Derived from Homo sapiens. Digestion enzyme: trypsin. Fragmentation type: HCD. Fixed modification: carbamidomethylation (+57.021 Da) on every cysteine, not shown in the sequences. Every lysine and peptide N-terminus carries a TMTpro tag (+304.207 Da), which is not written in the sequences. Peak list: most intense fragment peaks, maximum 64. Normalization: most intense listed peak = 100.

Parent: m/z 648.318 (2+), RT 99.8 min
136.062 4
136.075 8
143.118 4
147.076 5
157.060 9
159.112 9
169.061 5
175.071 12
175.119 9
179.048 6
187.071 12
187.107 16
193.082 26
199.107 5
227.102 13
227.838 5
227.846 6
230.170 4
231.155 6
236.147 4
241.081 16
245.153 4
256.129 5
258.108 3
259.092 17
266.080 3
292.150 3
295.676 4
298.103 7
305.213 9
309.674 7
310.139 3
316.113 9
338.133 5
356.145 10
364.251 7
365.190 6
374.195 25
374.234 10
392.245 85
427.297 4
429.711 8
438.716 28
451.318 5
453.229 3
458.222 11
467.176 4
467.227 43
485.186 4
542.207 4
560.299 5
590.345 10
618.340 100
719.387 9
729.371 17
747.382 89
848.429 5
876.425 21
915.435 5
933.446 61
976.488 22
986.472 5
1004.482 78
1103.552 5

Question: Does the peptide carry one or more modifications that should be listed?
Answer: Modifications to report: none.

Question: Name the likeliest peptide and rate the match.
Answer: SPEEEGAVSS [near certain, 99%]

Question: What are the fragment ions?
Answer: 618.340 = b3 | 747.382 = b4 | 392.245 = b1 | 1004.482 = b7 | 933.446 = b6 | 193.082 = y2 | 976.488 = a7 | 876.425 = b5 | 729.371 = b4-H2O | 259.092 = internal EE | 187.107 = internal VS | 241.081 = internal EE-H2O | 227.102 = internal PE | 175.071 = y2-H2O | 187.071 = internal EG | 590.345 = a3 | 356.145 = internal PEE | 719.387 = a4 | 305.213 = intact tag | 316.113 = internal EEG | 159.112 = internal VS-CO | 364.251 = a1 | 298.103 = internal EEG-H2O | 199.107 = internal PE-CO | 169.061 = internal EG-H2O | 915.435 = b6-H2O | 986.472 = b7-H2O | 338.133 = internal PEE-H2O | 848.429 = a5 | 1103.552 = b8 | 485.186 = internal PEEE | 542.207 = internal PEEEG | 258.108 = internal EGA | 292.150 = y3